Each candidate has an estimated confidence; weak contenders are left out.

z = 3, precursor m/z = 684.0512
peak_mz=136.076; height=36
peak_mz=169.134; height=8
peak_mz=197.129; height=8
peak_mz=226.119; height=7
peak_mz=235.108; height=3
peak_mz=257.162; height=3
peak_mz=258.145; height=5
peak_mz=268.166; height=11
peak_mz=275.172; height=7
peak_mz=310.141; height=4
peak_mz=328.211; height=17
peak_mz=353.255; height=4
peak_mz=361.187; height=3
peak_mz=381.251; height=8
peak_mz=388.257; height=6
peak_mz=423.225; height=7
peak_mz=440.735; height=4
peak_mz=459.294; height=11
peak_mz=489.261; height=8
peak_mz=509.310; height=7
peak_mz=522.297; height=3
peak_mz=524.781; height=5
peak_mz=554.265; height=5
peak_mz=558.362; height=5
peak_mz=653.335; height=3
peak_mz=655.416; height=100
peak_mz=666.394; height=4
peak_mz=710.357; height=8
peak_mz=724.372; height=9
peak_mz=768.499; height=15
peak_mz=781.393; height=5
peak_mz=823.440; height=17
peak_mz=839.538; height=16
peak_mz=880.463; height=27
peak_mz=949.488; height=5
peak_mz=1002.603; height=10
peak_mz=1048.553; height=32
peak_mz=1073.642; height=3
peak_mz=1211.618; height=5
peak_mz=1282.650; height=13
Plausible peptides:
1. VPPDIMGIGPAYAIPVALQK (almost certain)
Modified residues: none | Monoisotopic mass: 2049.1333 Da | Precursor error: -0.7 ppm | Intensity explained: 90% | Protein: 3-ketoacyl-CoA thiolase, peroxisomal (ACAA1, P09110)
Fragment annotation: y6 = 655.42, Y immonium = 136.08, b11 = 1048.55, b9 = 880.46, b8 = 823.44, y6++ = 328.21, y8 = 839.54, y7 = 768.50, b13 = 1282.65, int(IGP) = 268.17, y4 = 459.29, y9 = 1002.60, a2 = 169.13, int(AIPV) = 381.25, b2 = 197.13, b7 = 710.36, int(GPA) = 226.12, int(PVALQ) = 509.31, y2 = 275.17, int(PPDI) = 423.23, y3 = 388.26, int(PPDIM) = 554.27, y5 = 558.36, y2-NH3 = 258.15, b12 = 1211.62, int(PPD) = 310.14, int(AY) = 235.11, b6 = 653.34, y10 = 1073.64, y2-H2O = 257.16, b5 = 522.30

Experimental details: In terms of species, the sample is from Homo sapiens. For these spectra the fragmentation method was HCD.